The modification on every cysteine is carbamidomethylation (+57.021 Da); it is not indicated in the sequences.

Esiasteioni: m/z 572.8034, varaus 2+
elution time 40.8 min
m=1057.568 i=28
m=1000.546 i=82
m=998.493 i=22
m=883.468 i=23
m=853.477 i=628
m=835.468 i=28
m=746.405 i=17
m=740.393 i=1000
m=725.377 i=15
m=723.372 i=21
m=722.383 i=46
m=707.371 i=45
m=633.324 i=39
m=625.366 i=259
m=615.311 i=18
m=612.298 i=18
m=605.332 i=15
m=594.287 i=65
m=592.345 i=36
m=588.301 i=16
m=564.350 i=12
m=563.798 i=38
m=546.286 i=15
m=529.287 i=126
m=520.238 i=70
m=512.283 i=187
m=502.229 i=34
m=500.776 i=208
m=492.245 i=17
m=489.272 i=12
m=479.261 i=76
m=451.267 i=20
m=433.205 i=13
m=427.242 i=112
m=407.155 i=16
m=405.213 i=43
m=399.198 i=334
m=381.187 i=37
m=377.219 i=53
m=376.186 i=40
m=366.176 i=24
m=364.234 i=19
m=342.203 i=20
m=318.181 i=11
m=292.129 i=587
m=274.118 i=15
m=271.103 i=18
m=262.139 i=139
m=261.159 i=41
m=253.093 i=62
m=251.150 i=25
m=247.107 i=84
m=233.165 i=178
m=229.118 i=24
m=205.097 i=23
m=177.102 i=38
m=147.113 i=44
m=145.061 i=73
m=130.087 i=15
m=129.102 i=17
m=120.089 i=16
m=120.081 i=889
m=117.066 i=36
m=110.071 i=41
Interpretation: SGFIDLLHDK (99%)
Elemental formula: C52H81N13O16; Theoretical neutral mass: 1143.5924 Da; Matched intensity: 94%; Peptide ends: one end was not made by the enzyme; Order taken from the database: none
What each peak is:
110.071	Imm-H
117.066	a2
120.081	Imm-F
129.102	y1-H2O
130.087	y1-NH3
145.061	b2
147.113	y1
177.102	int(GF-CO)
205.097	int(GF)
229.118	int(ID)
233.165	int(FI-CO)
251.150	int(LH)
253.093	int(HD)
261.159	int(FI)
262.139	y2
274.118	b3-H2O
292.129	b3
318.181	int(GFI)
342.203	int(IDL)
364.234	int(LLH)
366.176	int(LHD)
376.186	int(FID)
377.219	a4
381.187	y3-H2O
399.198	y3
405.213	b4
427.242	y7^2
433.205	int(GFID)
479.261	int(DLLH)
489.272	int(FIDL)
492.245	a5
500.776	y8^2
502.229	b5-H2O
512.283	y4
520.238	b5
529.287	y9^2
563.798	precursor-H2O^2
605.332	a6
615.311	b6-H2O
625.366	y5
633.324	b6
722.383	y6-H2O
723.372	y6-NH3
740.393	y6
746.405	b7
835.468	y7-H2O
853.477	y7
883.468	b8
998.493	b9
1000.546	y8
1057.568	y9

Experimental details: Sample details: run type: standard; material: synthetic tryptic peptide pool. Acquisition: HCD on Orbitrap Fusion ETD. These are synthetic peptides, not a digest.